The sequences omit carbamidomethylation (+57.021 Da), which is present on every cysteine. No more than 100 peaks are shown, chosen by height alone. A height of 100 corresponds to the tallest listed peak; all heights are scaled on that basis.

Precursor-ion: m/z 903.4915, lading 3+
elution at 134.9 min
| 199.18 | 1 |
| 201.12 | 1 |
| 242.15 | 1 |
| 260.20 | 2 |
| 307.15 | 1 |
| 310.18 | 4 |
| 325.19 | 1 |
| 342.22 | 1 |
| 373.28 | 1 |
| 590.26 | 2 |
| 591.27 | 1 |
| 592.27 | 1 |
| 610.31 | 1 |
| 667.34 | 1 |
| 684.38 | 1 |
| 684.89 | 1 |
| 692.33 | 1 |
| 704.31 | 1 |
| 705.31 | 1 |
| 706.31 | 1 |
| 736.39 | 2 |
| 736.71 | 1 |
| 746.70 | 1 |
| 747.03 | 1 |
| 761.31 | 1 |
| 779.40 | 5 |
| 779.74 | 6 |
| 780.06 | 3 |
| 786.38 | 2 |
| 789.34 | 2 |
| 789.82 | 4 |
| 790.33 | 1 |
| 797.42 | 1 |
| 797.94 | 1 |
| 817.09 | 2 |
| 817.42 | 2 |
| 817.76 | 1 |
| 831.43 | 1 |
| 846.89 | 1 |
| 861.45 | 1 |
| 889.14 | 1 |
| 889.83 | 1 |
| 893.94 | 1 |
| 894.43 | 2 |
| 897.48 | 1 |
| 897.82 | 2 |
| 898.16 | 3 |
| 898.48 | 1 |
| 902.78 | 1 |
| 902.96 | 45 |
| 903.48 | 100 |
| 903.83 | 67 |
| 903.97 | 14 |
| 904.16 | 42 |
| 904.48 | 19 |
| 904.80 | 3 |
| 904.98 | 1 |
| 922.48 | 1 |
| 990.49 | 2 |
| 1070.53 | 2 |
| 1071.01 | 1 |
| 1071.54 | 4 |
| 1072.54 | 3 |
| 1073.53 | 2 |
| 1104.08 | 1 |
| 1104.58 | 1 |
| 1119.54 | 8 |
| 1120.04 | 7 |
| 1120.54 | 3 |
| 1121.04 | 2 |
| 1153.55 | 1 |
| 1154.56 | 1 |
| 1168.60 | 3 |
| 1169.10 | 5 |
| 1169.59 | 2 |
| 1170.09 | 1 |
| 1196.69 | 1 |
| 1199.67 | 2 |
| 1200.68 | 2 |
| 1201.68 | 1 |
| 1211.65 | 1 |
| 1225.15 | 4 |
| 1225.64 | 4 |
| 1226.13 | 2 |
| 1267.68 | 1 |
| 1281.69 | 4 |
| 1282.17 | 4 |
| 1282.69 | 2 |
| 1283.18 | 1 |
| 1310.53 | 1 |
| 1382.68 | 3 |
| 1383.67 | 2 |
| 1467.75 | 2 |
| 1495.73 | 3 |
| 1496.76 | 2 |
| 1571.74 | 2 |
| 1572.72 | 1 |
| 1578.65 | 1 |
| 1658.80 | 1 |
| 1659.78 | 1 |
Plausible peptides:
1) TGHAEVVRVVYRPEHISFEELLK, good
Mods: none
Molecular formula: C123H194N34O35
Precursor mass error: +3.0 ppm
Intensity explained: 7%
Bond coverage: 8 of 22
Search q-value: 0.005
From protein: Mitochondrial peptide methionine sulfoxide reductase (Msra, Q9D6Y7)
Location: 111-133
Organism: Mus musculus
Annotated peaks: 260.20 y2, 373.28 y3, 684.38 b12++, 684.89 b12++ M+1, 797.42 b14++, 897.48 p-H2O+++, 897.82 p-NH3+++, 898.16 p-NH3+++ M+1, 922.48 b16++, 1104.08 b19++, 1104.58 b19++ M+1, 1168.60 b20++, 1169.10 b20++ M+1, 1169.59 b20++ M+2, 1170.09 b20++ M+3, 1211.65 b11, 1225.15 b21++, 1281.69 b22++

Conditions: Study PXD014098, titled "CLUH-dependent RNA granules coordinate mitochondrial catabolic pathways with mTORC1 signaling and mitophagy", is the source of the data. This one is from Mus musculus. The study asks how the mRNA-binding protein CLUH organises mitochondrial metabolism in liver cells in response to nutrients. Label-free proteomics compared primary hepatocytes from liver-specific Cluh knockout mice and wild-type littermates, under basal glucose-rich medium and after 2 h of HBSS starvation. Experimental condition: material: primary hepatocytes; genotype: liver-specific Cluh knockout. The digestion used trypsin. Fragmentation: HCD; instrument: Q Exactive.